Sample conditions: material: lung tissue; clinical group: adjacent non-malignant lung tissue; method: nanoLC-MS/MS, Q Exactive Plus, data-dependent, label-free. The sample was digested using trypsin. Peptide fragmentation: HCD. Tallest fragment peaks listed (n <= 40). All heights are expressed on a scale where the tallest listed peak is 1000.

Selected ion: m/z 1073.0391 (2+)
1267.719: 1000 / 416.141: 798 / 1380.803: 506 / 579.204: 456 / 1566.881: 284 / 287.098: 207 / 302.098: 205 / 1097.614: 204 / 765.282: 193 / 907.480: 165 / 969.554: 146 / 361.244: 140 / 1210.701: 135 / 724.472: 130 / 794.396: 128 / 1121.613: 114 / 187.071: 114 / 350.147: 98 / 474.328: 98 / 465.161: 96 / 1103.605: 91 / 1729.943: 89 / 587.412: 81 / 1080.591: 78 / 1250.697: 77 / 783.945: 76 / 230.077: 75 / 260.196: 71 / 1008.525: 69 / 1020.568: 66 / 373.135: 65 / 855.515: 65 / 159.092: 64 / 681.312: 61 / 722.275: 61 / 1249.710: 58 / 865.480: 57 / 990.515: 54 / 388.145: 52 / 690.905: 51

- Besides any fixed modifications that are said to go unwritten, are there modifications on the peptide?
  Modified: yes (carbamylation on the N-terminus).

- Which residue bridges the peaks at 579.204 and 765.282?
  The spacing comes out at 186.078. That corresponds to tryptophan (W), residue mass 186.079.

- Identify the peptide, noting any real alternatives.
  [Carbamyl]-ADGEYWLGLQNMHLLTLK
P(correct): 99%

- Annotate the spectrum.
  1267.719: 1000 y11+ / 416.141: 798 b4+ / 1380.803: 506 y12+ / 579.204: 456 b5+ / 1566.881: 284 y13+ / 287.098: 207 b3+ / 302.098: 205 internal-DGE / 1097.614: 204 y9+ / 765.282: 193 b6+ / 907.480: 165 ? / 969.554: 146 y8+ / 361.244: 140 y3+ / 1210.701: 135 y10+ / 724.472: 130 y6+ / 794.396: 128 ? / 1121.613: 114 ? / 187.071: 114 internal-GE / 350.147: 98 internal-YW / 474.328: 98 y4+ / 465.161: 96 internal-DGEY / 1103.605: 91 ? / 1729.943: 89 y14+ / 587.412: 81 y5+ / 1080.591: 78 y9-NH3+ / 1250.697: 77 y11-NH3+ / 783.945: 76 y13++ / 230.077: 75 b2+ / 260.196: 71 y2+ / 1008.525: 69 ? / 1020.568: 66 ? / 373.135: 65 ? / 855.515: 65 y7+ / 159.092: 64 imm W / 681.312: 61 ? / 722.275: 61 ? / 1249.710: 58 y11-H2O+ / 865.480: 57 y14++ / 990.515: 54 ? / 388.145: 52 a4+ / 690.905: 51 y12++

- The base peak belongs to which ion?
  Ion: y11+. m/z: 1267.719. Corresponds to the last 11 residues (GLQNMHLLTLK), charge 1+.

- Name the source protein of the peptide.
  Microfibril-associated glycoprotein 4 (MFAP4, P55083), residues 106 to 123.

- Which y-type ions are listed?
  y2, y3, y4, y5, y6, y7, y8, y9, y10, y11, y12, y13 and y14.

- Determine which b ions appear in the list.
  b2, b3, b4, b5 and b6.